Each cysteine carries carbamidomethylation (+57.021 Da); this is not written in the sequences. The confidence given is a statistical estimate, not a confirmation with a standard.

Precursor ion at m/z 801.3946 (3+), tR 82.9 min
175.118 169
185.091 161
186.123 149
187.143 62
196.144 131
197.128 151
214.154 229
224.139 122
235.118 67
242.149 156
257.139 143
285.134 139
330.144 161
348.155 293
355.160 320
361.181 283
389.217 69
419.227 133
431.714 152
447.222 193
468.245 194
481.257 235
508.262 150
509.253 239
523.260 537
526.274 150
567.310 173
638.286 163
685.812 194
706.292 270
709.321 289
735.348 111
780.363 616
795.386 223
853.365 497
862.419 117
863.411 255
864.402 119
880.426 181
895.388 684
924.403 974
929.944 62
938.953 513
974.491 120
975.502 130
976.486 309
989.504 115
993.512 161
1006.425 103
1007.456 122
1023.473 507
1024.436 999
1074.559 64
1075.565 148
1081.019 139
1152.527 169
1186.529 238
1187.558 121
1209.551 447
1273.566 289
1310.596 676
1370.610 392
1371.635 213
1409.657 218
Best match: QLFHPEQLVTGKEDAAN[+0.9840]NYAR - near certain
PTMs: deamidation on N17
Chemical formula: C105H160N30O35
Theoretical neutral mass: 2401.1662 Da
Error: -1.8 ppm
Backbone bonds with an ion: 15 of 20
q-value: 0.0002
Order taken from the database: Q1-L2, P5-Q7, N18-A20
Matched peaks: 1024.44 is y9; 895.39 is y8; 1310.60 is y12; 780.36 is y7; 523.26 is y4; 938.95 is y17^2; 1209.55 is y11; 355.16 is internal-PEQ; 976.49 is b8-NH3; 709.32 is y6; 863.41 is b7-NH3; 509.25 is b4-NH3; 214.15 is a2; 795.39 is precursor-H2O^3; 1409.66 is y13; 468.25 is internal-PEQL; 880.43 is b7; 567.31 is internal-PEQLV; 175.12 is y1; 1152.53 is y10; 638.29 is y5; 993.51 is b8; 242.15 is b2; 431.71 is b7-H2O^2; 508.26 is b4-H2O; 526.27 is b4; 186.12 is internal-GK; 1075.57 is b9-NH3; 257.14 is internal-FH-CO; 285.13 is internal-FH; 1081.02 is y19^2; 975.50 is b8-H2O; 224.14 is b2-H2O; 862.42 is b7-H2O; 735.35 is b6-NH3; 1006.43 is y9-H2O; 389.22 is b3; 235.12 is internal-HP; 1074.56 is b9-H2O; 929.94 is y17-H2O^2

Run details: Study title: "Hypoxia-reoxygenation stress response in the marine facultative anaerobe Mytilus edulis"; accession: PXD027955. This one is from Mytilus edulis. The enzyme used for digestion was trypsin. Analysis was carried out on Q Exactive.